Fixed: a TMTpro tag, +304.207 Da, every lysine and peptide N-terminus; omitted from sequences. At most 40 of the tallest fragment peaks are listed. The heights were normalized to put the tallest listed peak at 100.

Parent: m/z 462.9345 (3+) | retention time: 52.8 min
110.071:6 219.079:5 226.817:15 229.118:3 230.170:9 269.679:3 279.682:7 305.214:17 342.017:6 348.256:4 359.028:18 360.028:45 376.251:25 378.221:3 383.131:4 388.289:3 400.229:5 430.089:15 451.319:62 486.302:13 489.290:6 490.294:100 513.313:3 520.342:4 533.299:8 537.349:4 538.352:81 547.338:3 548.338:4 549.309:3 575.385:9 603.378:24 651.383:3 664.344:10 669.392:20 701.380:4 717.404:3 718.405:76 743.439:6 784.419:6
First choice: ANLDMSK
Reliability: very strong, 99%
Alternative assignments: none in contention
Modifications: only the fixed ones
Molecular formula: C47[13C]14H105N11[15N]4O18S
Calculated monoisotopic mass: 1385.7834 Da
Protein match: Lipoprotein (Bd3489, Q6MHQ1)
Location: 182-188
Taxon: Bdellovibrio bacteriovorus
Order not shown by the fragments: none
Ion assignments:
110.071 6 unassigned
219.079 5 int MS
226.817 15 unassigned
229.118 3 int LD
230.170 9 unassigned
269.679 3 y2^2
279.682 7 unassigned
305.214 17 cleaved tag
342.017 6 unassigned
348.256 4 a1
359.028 18 unassigned
360.028 45 unassigned
376.251 25 b1
378.221 3 unassigned
383.131 4 unassigned
388.289 3 unassigned
400.229 5 unassigned
430.089 15 unassigned
451.319 62 y1
486.302 13 unassigned
489.290 6 unassigned
490.294 100 b2
513.313 3 unassigned
520.342 4 y2-H2O
533.299 8 unassigned
537.349 4 unassigned
538.352 81 y2
547.338 3 unassigned
548.338 4 unassigned
549.309 3 unassigned
575.385 9 a3
603.378 24 b3
651.383 3 y3-H2O
664.344 10 unassigned
669.392 20 y3
701.380 4 b4-NH3
717.404 3 unassigned
718.405 76 b4
743.439 6 unassigned
784.419 6 y4

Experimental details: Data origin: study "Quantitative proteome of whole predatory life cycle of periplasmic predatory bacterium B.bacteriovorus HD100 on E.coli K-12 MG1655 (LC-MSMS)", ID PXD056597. Source organism: Bdellovibrio bacteriovorus HD100. Recorded for this sample: strain: HD100 and K-12 MG1655; material: cell pellet; genotype: wild type; medium: Ca/HEPES buffer. The peptides come from proteins digested with trypsin. Instrument = Orbitrap Fusion Lumos.